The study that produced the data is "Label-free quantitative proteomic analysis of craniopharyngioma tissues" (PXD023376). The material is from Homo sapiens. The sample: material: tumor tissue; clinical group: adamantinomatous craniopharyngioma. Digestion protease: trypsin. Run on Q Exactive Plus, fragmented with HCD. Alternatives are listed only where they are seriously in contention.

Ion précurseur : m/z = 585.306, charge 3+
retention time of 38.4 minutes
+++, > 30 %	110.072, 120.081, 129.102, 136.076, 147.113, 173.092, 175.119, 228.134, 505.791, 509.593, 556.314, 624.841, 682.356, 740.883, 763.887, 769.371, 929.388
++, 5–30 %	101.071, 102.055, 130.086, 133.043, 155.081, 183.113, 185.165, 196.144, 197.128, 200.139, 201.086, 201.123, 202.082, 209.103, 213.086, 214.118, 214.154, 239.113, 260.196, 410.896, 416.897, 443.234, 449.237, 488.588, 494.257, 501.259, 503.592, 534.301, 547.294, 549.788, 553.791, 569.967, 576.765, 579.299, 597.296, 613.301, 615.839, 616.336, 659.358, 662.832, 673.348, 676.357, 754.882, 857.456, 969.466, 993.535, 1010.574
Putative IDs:
1. GGIYS(fo)HTPVSLGRPER 0.40
Fragment matches:
- 175.119: y1
- 1010.574: y9
- 505.791: y9^2
- 556.314: y10^2
- 624.841: y11^2
- 682.356: y12^2
- 763.887: y13^2
- 509.593: y13^3
- 228.134: b3
- 615.839: y11-H2O^2
- 616.336: y11-NH3^2
- 673.348: y12-H2O^2
- 754.882: y13-H2O^2
- 200.139: a3
- 579.299: precursor-H2O^3
- 183.113: int. SL-H2O
- 197.128: int. PV
- 201.123: int. SL
- 239.113: int. HT
- 102.055: imm E
- 110.072: imm H
- 136.076: imm Y